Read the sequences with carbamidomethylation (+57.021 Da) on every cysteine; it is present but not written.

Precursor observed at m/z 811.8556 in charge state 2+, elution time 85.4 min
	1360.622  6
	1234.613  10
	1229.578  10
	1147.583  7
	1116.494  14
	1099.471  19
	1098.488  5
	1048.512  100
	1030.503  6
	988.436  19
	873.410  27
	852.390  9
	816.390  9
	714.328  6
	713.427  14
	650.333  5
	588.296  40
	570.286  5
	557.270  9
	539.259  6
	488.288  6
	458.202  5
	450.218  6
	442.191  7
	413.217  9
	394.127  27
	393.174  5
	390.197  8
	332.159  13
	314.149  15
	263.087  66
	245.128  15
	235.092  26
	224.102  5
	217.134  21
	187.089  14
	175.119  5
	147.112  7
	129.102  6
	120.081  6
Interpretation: MMMIQDGPMPTGADK (prob. 99%)
Modifications: none; Chemical formula: C66H111N17O22S4; Monoisotopic mass: 1621.6972 Da; Share of listed intensity explained: 50%; Bonds covered: 9 of 14; Protein match: Far upstream element-binding protein 3-like (LOC115581238, A0A671TP45); Position in protein: 200-214; Organism: Sparus aurata; Stretches of unproven order: P8-M9, P10-T11, G12-D14
Labelled peaks: {"y1-H2O": 129.102, "y1": 147.112, "a2": 235.092, "b2": 263.087, "y4": 390.197, "b3": 394.127, "internal-PTGAD": 442.191, "y6-H2O": 570.286, "y6": 588.296, "y8": 816.390, "y9": 873.410, "y10": 988.436, "y11-H2O": 1098.488, "y11-NH3": 1099.471, "y11": 1116.494, "y12": 1229.578, "y13": 1360.622}

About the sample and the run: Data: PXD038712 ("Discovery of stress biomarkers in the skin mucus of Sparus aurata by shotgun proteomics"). Sample species: Sparus aurata. Conditions of this sample: material: skin mucus; treatment: repeated net-handling. Digestion protease: trypsin. Tandem mass spectra were obtained on Q Exactive.